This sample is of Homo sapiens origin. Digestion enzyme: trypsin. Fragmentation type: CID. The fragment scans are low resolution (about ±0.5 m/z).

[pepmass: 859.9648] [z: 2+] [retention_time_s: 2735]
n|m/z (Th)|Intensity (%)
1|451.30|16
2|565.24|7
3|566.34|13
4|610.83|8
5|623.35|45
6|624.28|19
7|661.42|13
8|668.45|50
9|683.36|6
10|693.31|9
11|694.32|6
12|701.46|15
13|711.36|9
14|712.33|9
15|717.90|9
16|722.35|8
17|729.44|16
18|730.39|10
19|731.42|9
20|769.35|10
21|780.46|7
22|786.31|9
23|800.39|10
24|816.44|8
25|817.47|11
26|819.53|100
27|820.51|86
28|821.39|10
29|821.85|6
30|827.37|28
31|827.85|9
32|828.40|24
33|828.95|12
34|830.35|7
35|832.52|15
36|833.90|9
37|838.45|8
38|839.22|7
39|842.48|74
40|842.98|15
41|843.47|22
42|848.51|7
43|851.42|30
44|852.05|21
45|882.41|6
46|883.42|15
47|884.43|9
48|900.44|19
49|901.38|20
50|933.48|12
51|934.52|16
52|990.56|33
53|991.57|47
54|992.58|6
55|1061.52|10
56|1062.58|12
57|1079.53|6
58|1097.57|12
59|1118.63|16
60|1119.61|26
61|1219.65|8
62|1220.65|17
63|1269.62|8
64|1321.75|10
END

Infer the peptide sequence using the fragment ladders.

Precursor neutral mass is 1717.915 Da (m/z 859.9648, charge state 2+).

y series, read from the C-terminus, starting from water plus a proton (19.018):
y1 451.30: +432.28 = K(+304.21)
y2 566.34: +115.04 = D
y3 623.35: +57.01 = G
y4 722.35: +99.00 = V
y5 819.53: +97.18 = P
y6 933.48: +113.95 = N
y7 990.56: +57.08 = G
y8 1061.52: +70.96 = A
y9 1118.63: +57.11 = G
y10 1219.65: +101.02 = T
How far from the last y ion to MH+? 499.27 = an unresolved gap

b series, N-terminal residue first, counted from a proton (1.007):
b(n) 729.44: +728.43 = an unresolved gap
b(n) 786.31: +56.87 = G
b(n) 900.44: +114.13 = N

That gives [gap 499.27]TGAGNPVGDK[+304.2071]; these steps do not settle the rest.

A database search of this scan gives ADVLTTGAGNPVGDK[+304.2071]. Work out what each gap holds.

ADVLT weighs 499.264, for the gap of 499.27.
Peptide mass: 1717.917 Da (calculated).

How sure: 0.99
Peak annotations:
y(1): 451.30
y(2): 566.34
y(10)^2: 610.83
y(3): 623.35
y(3) isotope: 624.28
b(8)-18: 711.36
y(4): 722.35
b(8): 729.44
b(8) isotope: 730.39
b(9): 786.31
y(5): 819.53
parent-18^2: 851.42
b(10)-18: 882.41
b(10)-17: 883.42
b(10)-17 isotope: 884.43
b(10): 900.44
y(6): 933.48
y(7): 990.56
y(8): 1061.52
b(12)-17: 1079.53
y(9): 1118.63
y(10): 1219.65